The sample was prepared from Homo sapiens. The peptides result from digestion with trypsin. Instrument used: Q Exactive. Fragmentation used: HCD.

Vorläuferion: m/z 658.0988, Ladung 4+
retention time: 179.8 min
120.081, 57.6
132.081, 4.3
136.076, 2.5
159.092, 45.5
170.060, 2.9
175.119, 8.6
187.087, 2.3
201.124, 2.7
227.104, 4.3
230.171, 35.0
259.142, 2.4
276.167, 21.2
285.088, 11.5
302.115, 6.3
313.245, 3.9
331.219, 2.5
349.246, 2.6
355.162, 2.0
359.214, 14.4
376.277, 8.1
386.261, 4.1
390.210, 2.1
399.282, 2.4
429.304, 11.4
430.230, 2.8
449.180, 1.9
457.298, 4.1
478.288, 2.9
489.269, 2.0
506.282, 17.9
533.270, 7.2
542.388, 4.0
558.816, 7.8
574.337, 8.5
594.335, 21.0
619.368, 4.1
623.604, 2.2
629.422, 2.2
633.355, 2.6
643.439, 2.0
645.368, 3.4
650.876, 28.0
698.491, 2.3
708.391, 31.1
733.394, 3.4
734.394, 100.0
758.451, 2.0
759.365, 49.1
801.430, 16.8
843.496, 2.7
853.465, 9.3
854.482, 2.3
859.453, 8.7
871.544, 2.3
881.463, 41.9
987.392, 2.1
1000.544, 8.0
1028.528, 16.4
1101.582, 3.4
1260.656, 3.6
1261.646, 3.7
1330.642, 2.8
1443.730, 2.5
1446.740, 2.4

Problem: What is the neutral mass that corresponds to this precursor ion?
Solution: 2628.366 Da; that is (m/z − 1.00728) times 4.

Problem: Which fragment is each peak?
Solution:
| m/z | ion |
|---|---|
| 175.119 | y1 +R |
| 276.167 | y2 +T |
| 533.270 | y4 +QE |
| 759.365 | y6 +PE |
| 558.816 | y7^2 +K[TMT6plex] |
| 594.335 | y8^2 +A |
| 650.876 | y9^2 +I |
| 708.391 | y10^2 +D |
| 801.430 | y11^2 +W |
| 359.214 | b1 +[TMT6plex]-E |
| 506.282 | b2 +F |
| 619.368 | b3 +L |
| 734.394 | b4 +D |
| 881.463 | b5 +F |
| 1028.528 | b6 +F |
| 259.142 | y2-17 |
| 331.219 | a1 |
| 478.288 | a2 |
| 853.465 | a5 |
| 227.104 | PE internal |
| 302.115 | WD internal |
| 355.162 | PEQ internal |
| 429.304 | AK[TMT6plex] internal |
| 449.180 | FWD internal |
| 542.388 | IAK[TMT6plex] internal |
| 120.081 | imm(F) |
| 159.092 | imm(W) |
| 230.171 | cleaved tag |

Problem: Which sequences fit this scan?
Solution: [TMT6plex]-EFLDFFWDIAK[TMT6plex]PEQETR (confidence 0.99)